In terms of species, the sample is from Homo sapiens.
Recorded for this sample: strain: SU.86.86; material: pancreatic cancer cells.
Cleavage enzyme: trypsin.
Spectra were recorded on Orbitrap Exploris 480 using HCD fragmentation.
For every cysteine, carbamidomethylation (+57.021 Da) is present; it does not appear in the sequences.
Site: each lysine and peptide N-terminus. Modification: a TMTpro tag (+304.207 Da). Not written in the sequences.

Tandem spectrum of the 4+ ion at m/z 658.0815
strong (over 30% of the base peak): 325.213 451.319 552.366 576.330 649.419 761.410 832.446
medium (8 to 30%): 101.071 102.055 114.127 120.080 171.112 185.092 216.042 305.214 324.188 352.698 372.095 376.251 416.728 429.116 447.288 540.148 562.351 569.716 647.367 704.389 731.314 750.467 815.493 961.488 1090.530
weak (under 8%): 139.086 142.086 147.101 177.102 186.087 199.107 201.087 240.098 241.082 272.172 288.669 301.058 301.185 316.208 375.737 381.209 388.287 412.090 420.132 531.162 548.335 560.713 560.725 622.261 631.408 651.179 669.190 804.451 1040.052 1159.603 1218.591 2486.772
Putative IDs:
  AAEAGGAEEQY(+79.97)GFLTTPTK - fairly confident
  AAEAGGAEEQYGFLT(+79.97)TPTK - doubtful
Monoisotopic mass: 2628.2970 Da | Share of listed intensity explained: 71% | Cleavages seen: 14 of 18 | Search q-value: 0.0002 | Protein: Microtubule-associated protein 1B (MAP1B, P46821) | Protein's organism: Homo sapiens | Neutral mass: 2628.297 Da | Order not shown by the fragments: Y11-T15
Annotation, assuming the first: y3 649.419; b3 576.330; y3^2 325.213; y1 451.319; b6 761.410; b7 832.446; y2 552.366; immonium F 120.080; b4 647.367; b8 961.488; b5 704.389; immonium E 102.055; int(TP-CO) 171.112; b2 447.288; b1 376.251; b9 1090.530; intact tag 305.214; y4 750.467; immonium Y(ph) 216.042; immonium Q 101.071; int(QY(+79.97)G) 429.116; int(QY(+79.97)) 372.095; int(AE) 201.087; a3 548.335; b10 1218.591; y3-H2O 631.408; int(Y(+79.97)G) 301.058; int(TP) 199.107; a7 804.451; y4^2 375.737; int(AGG) 186.087; y3-H2O^2 316.208